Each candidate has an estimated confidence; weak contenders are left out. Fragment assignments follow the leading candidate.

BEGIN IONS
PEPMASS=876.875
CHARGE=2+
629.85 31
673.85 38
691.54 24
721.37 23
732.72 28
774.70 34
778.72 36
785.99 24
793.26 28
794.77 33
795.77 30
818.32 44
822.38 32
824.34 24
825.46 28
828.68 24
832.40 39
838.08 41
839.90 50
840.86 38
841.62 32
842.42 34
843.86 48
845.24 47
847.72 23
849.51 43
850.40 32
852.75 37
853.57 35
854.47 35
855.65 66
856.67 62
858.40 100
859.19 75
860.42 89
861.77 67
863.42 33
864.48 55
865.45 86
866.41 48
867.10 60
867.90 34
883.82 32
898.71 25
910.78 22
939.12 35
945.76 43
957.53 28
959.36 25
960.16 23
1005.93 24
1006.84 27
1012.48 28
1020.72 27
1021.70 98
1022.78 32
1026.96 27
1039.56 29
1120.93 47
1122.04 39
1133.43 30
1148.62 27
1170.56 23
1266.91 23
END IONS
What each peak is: 1021.70 y9, 1120.93 y10, 1122.04 y10 iso1, 778.72 y7, 1022.78 y9 iso1, 732.72 b7, 957.53 b9-H2O, 847.72 b8
Best hit: EGEEGMVDQAQATMEK
Chance of being right: 90%
Matched intensity: 13%
Bonds covered: 4 of 15
Residues the ladder does not order: E1-M6, A10-K16

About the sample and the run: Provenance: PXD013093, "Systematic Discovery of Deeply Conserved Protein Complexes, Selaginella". Species sampled: Selaginella moellendorffii. Conditions of this sample: run type: fraction series; material: green tissue; extract: native protein extract, size exclusion chromatography; fraction: SEC fraction 04. Proteins were subjected to digestion with trypsin. For these measurements the instrument was Orbitrap Fusion Lumos. Fragment tolerance: 0.5 m/z.